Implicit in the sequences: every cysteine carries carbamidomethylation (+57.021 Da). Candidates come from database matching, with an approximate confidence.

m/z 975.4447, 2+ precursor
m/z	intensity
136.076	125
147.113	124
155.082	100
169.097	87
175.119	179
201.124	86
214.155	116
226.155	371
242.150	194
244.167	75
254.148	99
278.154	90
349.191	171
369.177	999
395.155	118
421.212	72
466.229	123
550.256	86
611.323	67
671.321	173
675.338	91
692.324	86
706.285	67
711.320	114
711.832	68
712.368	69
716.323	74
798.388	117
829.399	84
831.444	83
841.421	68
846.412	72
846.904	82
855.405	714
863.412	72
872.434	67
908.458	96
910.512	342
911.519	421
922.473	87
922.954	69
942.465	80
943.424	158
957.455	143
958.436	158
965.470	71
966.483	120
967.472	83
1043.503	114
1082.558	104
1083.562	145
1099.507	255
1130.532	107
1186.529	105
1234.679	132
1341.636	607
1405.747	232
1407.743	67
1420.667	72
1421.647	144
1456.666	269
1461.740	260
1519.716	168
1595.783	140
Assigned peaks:
147.113	y1 +K
278.154	y2 +M
349.191	y3 +A
611.323	y5 +YV
712.368	y6 +T
841.421	y7 +E
942.465	y8 +T
1043.503	y9 +T
1130.532	y10 +S
1341.636	y12 +PN
671.321	y12^2
1456.666	y13 +D
855.405	y16^2 +PGV
395.155	b4
846.412	y16-H2O^2
846.904	y16-NH3^2
254.148	PGV internal
369.177	PGVD internal
466.229	PGVDP internal
136.076	immonium Y
What it could be:
1. (pyro)-QEPGVDPNSTTETYVAMK (prob. 0.99)
Calculated mass: 1948.8724 Da
Matched intensity: 42%
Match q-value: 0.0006
Stretches of unproven order: Q1-E2, P3-G4, P7-N8, Y14-V15

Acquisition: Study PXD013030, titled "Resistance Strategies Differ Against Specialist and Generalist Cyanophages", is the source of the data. The protease used was trypsin. These are HCD spectra acquired on Q Exactive.